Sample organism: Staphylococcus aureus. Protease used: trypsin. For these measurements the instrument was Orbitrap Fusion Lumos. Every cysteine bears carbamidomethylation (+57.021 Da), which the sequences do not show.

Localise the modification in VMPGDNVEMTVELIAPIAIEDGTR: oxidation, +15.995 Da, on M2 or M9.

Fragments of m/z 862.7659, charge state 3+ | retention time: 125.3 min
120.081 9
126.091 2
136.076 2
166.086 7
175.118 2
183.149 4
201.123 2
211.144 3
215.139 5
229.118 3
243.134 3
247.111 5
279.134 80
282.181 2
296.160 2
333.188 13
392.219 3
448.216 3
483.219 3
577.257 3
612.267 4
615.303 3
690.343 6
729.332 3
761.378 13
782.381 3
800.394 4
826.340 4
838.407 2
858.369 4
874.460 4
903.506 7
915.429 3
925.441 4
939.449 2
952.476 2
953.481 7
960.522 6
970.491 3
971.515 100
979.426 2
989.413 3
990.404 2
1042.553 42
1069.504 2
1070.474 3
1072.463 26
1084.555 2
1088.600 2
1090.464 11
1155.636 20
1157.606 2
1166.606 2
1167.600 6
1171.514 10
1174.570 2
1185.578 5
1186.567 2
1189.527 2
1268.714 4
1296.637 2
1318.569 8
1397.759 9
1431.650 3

Compatible with b_2 at 247.111, b_7 at 729.332 and b_8 at 858.369: M2. Not compatible: M9. The answer is M2, corresponding to VM(ox)PGDNVEMTVELIAPIAIEDGTR.

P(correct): 98%
Peak annotations:
  175.118 y_1
  333.188 y_3
  448.216 y_4
  577.257 y_5
  690.343 y_6
  761.378 y_7
  874.460 y_8
  971.515 y_9
  1042.553 y_10
  1155.636 y_11
  1268.714 y_12
  1397.759 y_13
  247.111 b_2
  729.332 b_7
  858.369 b_8
  989.413 b_9
  1090.464 b_10
  1189.527 b_11
  1318.569 b_12
  1431.650 b_13
  1084.555 y_20-H2O++
  1171.514 b_11-H2O
  183.149 internal PI-CO
  201.123 internal TV
  211.144 internal PI
  215.139 internal EL-CO
  229.118 internal VE
  243.134 internal EL
  282.181 internal IAP
  483.219 internal PGDNV
  612.267 internal PGDNVE